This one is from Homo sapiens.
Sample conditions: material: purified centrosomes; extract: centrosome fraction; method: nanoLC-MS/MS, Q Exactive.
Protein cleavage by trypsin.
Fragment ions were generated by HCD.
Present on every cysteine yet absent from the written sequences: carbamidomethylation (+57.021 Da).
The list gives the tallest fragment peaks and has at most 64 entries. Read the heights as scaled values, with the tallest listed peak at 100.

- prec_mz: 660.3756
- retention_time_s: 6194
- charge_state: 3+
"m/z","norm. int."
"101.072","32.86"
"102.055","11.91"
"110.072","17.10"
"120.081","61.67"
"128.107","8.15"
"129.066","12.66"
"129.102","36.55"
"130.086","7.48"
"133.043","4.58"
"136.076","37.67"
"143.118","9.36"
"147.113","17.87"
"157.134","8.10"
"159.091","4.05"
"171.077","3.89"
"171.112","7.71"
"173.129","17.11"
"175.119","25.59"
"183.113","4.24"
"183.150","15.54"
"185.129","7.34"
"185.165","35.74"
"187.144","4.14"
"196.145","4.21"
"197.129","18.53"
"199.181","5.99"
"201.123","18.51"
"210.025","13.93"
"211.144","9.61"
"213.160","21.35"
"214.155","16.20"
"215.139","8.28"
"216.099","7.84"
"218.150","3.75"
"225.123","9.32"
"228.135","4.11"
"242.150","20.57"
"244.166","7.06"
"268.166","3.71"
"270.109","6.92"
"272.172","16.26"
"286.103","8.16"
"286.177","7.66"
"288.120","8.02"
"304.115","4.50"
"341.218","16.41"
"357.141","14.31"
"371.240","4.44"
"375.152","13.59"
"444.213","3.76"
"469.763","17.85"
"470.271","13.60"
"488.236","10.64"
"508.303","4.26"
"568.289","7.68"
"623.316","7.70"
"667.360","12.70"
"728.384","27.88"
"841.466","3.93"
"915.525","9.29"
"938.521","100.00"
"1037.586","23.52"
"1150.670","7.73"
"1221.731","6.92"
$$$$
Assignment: VLQLSDTAIVPIGYHVPR isolated at M+1
Confidence: 0.90
Lower-ranked matches: none in contention
Chemical formula: C91H148N24O25
Protein match: Coronin-7 (CORO7, P57737)
Observed mass: 1978.105 Da (M+1 peak)
Order taken from the database: V1-L2, L4-A8, G13-Y14
Assigned peaks:
ion	m/z
y1	175.12
y2	272.17
y3	371.24
y4	508.30
y6	728.38
y7	841.47
y8	938.52
y8²⁺	469.76
y9	1037.59
y10	1150.67
b2	213.16
b3	341.22
a2	185.17
internal PIG	268.17
internal DTA-H2O	270.11
internal SDT-H2O	286.10
internal TAI	286.18
internal DTA	288.12
internal SDT	304.12
internal SDTA	375.15
internal PIGYH	568.29
internal PIGYHV	667.36
immonium Q	101.07
immonium H	110.07
immonium Y	136.08